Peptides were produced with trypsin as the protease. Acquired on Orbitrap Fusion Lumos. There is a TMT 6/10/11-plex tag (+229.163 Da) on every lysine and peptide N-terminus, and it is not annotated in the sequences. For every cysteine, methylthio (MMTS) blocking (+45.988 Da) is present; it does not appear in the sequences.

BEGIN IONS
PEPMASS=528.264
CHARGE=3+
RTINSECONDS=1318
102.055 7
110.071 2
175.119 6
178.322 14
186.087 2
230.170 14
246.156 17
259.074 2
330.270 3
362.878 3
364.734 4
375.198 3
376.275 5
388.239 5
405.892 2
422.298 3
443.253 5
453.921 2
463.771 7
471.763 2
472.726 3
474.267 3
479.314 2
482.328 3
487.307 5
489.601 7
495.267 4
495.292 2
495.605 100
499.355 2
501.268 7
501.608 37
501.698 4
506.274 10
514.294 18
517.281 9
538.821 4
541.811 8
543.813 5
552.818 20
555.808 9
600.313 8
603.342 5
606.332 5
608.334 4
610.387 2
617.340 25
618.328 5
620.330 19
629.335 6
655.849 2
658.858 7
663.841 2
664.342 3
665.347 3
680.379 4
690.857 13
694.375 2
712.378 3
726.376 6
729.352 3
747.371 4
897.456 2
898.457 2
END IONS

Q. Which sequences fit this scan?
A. RLQEEGS[+79.9663]VEAR
Chance of being right: 0.99

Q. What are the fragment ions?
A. 175.119 [y1]; 246.156 [y2]; 375.198 [y3]; 474.267 [y4]; 499.355 [b2]; 443.253 [b5^2+]; 471.763 [b6^2+]; 600.313 [y6-H3PO4]; 729.352 [y7-H3PO4]; 482.328 [b2-NH3]; 610.387 [b3-NH3]; 506.274 [b7-H3PO4^2+]; 555.808 [b8-H3PO4^2+]; 620.330 [b9-H3PO4^2+]; 655.849 [b10-H3PO4^2+]; 495.605 [p-H3PO4^3+]; 102.055 [E immonium]; 230.170 [cleaved tag]

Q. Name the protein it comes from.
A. Coiled-coil domain-containing protein 124 (Ccdc124, Q9D8X2), residues 130 to 140.

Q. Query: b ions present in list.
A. b2, b5 and b6.

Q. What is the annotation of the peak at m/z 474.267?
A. At m/z 474.267 the ion is y4, which denotes the last 4 residues (VEAR), charge 1+.